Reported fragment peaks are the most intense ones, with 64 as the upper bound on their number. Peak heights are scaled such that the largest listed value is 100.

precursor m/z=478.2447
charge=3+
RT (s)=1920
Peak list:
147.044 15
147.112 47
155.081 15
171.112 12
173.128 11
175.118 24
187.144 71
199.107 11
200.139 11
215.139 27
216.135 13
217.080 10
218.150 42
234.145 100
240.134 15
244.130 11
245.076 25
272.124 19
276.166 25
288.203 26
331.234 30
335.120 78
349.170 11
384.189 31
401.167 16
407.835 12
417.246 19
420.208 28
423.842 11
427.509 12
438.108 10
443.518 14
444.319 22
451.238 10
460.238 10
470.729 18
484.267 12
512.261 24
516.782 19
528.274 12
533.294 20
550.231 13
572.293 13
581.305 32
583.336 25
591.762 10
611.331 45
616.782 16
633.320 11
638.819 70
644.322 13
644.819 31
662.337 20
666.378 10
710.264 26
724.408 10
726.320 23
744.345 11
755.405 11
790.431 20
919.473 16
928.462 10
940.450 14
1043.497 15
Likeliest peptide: [+57.0215]-VDELEKEIADSK
Confidence: good, 85%
Modifications: carbamidomethylation on the N-terminus | Monoisotopic mass: 1431.7093 Da | Cleavages seen: 11 of 11 | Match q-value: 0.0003 | Precursor neutral mass: 1431.712 Da
Explained peaks: 147.11 y1; 216.14 y2-H2O; 234.15 y2; 244.13 a2; 272.12 b2; 349.17 y3; 401.17 b3; 420.21 y4; 451.24 y8-H2O++; 460.24 y8++; 516.78 y9++; 533.29 y5; 572.29 y10-H2O++; 581.31 y10++; 638.82 y11++; 644.32 y6-H2O; 662.34 y6; 790.43 y7; 919.47 y8

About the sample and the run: Species: Arabidopsis thaliana. Purified TPLATE complex crosslinked with DSSO in solution, reduced, alkylated, Trypsin/LysC digested; nanoLC on 50 cm μPAC C18 column, Orbitrap Fusion Lumos data-dependent acquisition with stepped HCD. The proteins had been digested by trypsin.